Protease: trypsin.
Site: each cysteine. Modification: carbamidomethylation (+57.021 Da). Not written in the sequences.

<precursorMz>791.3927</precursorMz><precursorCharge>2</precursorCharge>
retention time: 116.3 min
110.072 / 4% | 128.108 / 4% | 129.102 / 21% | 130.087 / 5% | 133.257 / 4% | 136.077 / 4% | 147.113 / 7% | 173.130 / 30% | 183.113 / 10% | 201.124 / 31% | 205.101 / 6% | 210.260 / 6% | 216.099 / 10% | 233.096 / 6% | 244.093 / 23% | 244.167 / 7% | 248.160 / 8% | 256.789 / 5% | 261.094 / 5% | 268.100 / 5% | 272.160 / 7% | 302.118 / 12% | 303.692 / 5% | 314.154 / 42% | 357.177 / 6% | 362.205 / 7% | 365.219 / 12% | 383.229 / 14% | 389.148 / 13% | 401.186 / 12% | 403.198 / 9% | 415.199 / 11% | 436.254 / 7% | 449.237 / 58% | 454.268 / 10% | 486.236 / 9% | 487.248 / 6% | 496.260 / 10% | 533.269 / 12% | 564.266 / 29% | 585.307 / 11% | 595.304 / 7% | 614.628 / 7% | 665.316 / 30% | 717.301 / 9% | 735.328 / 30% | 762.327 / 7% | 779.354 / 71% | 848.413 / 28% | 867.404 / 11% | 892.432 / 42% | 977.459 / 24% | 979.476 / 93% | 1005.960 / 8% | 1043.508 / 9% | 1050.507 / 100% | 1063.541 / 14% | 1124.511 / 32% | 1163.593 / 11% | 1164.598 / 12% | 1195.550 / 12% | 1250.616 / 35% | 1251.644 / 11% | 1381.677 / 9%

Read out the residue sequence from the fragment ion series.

The 2+ precursor at m/z 791.3927 corresponds to a neutral mass of 1580.771 Da.

The y ions, taken from the C-terminus, build up from water plus a proton (19.018):
y1 147.113: +128.095 = K
y2 248.160: +101.047 = T
y3 362.205: +114.045 = N
y4 449.237: +87.032 = S
y5 564.266: +115.029 = maybe D
y6 665.316: +101.050 = T
y7 779.354: +114.038 = N
y8 892.432: +113.078 = L/I
y9 979.476: +87.044 = S
y10 1050.507: +71.031 = A
y11 1163.593: +113.086 = L/I
y12 1250.616: +87.023 = S
The last y ion falls 331.16 short of MH+, which corresponds to a gap that this step does not resolve

Result: {331.16}SLASLNT{115.029}SNTK, incomplete where a mass is shown. Any L could be I.

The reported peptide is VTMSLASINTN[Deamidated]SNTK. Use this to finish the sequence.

Gap 331.16 -> VTM (331.157)
Gap 115.029 -> N[Deamidated] (115.027)
Whole peptide: calculated 1580.772 Da, measured 1580.771.

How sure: near certain, 99%
Fragment annotation: 129.102 (y1-H2O); 130.087 (y1-NH3); 147.113 (y1); 173.130 (a2); 183.113 (b2-H2O); 201.124 (b2); 205.101 (int(TM-CO)); 216.099 (int(NT)); 233.096 (int(TM)); 248.160 (y2); 272.160 (int(SLA)); 314.154 (b3-H2O); 362.205 (y3); 401.186 (b4-H2O); 449.237 (y4); 564.266 (y5); 585.307 (b6-H2O); 665.316 (y6); 762.327 (y7-NH3); 779.354 (y7); 892.432 (y8); 979.476 (y9); 1050.507 (y10); 1163.593 (y11); 1164.598 (y11 iso1); 1250.616 (y12); 1381.677 (y13)